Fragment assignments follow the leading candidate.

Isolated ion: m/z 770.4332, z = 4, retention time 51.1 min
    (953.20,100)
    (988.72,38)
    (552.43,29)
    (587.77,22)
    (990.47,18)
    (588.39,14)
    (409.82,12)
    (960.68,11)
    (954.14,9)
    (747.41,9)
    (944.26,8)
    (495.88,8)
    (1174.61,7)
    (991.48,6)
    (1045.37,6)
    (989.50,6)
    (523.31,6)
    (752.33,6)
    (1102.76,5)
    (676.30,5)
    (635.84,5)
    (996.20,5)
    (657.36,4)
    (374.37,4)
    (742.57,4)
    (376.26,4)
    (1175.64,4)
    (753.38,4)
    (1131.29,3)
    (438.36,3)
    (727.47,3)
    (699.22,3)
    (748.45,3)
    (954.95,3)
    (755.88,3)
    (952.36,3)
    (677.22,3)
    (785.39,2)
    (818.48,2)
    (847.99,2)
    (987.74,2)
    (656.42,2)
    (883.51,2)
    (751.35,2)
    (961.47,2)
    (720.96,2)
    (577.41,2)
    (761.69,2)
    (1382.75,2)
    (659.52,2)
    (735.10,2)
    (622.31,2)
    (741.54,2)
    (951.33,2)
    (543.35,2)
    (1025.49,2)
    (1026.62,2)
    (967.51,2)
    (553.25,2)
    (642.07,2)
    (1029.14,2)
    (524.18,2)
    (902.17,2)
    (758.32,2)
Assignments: y1 +K(tmt) = 376.26, y2 +M(ox) = 523.31, y3 +V = 622.31, y4 +E = 751.35, y14^2 = 847.99, y16^2 +PI = 953.20, y17^2 +A = 988.72, y19^2 +DL = 1102.76, y20^2 +G = 1131.29, b3 +(tmt)-LAY = 577.41, b4 +V = 676.30, b5 +A = 747.41, b6 +A = 818.48, b6^2 = 409.82, b8 +GD = 990.47, b9^2 +L = 552.43, b14^2 = 785.39, b10^2 or y9-H2O^2 = 587.77, y2 isotope = 524.18, b4 isotope = 677.22, b5 isotope = 748.45, b8 isotope = 991.48
Call: (tmt)-LAYVAAGDLAPINAFIGGLAAQ(deam)EVM(ox)K(tmt) (probable, 90%)
PTMs: a TMT 6/10/11-plex tag on the N-terminus, deamidation on Q22, oxidation on M25 and a TMT 6/10/11-plex tag on K26
Theoretical neutral mass: 3077.6877 Da
Error: +5.2 ppm
Intensity explained: 64%
Cleavages seen: 14 of 25
Organism: Homo sapiens
Observed mass: 3077.704 Da

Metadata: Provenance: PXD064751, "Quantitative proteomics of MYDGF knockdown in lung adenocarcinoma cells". The sample was taken from Homo sapiens. Digestion: trypsin. Acquired on Orbitrap Fusion Lumos with CID. Expect fragment mass errors of up to 0.5 m/z.